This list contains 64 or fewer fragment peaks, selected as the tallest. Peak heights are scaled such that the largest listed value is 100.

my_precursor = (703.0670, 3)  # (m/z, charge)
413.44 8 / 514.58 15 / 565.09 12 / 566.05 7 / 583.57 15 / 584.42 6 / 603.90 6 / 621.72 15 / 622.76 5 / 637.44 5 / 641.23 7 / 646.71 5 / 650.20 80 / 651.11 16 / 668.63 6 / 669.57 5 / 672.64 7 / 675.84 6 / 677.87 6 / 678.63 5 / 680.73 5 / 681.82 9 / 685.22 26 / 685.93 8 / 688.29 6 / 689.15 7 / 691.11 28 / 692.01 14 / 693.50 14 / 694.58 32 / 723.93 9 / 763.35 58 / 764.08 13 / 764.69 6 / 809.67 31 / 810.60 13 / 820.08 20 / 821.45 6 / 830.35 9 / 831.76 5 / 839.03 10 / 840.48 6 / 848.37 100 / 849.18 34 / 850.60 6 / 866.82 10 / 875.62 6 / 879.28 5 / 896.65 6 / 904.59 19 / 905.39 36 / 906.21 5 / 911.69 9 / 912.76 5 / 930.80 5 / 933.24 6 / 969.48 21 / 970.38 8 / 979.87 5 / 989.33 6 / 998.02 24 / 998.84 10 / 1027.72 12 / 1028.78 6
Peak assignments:
| m/z | ion |
|---|---|
| 930.80 | y8 |
| 1027.72 | y9 +P |
| 514.58 | y9 2+ |
| 565.09 | y10 2+ +T |
| 621.72 | y11 2+ +L |
| 650.20 | y12 2+ +G |
| 763.35 | y14 2+ +IL |
| 848.37 | y16 2+ +GI |
| 904.59 | y17 2+ +L |
| 969.48 | y18 2+ +E |
| 998.02 | y19 2+ +G |
| 413.44 | b4 |
| 583.57 | b6 +GI |
| 809.67 | b8 +IL |
| 866.82 | b9 +G |
| 979.87 | b10 +L |
| 584.42 | b6 13C |
| 810.60 | b8 13C |
| 1028.78 | y9 13C |
Top candidate: LGELGIILGLTPM[+15.9949]EIGTVHK [0.99]
Theoretical neutral mass: 2106.1759 Da
Mass error: +1.6 ppm
Share of listed intensity explained: 50%
Cleavages seen: 10 of 19
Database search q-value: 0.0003
Residues the ladder does not order: G5-I6, M13-K20

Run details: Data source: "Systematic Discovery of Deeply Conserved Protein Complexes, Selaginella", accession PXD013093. The sample is from Selaginella moellendorffii. The sample: run type: fraction series; material: green tissue; extract: native protein extract, size exclusion chromatography; fraction: SEC fraction 06. Proteins were subjected to digestion with trypsin. Spectra from Orbitrap Fusion Lumos. Fragment tolerance: 0.5 m/z.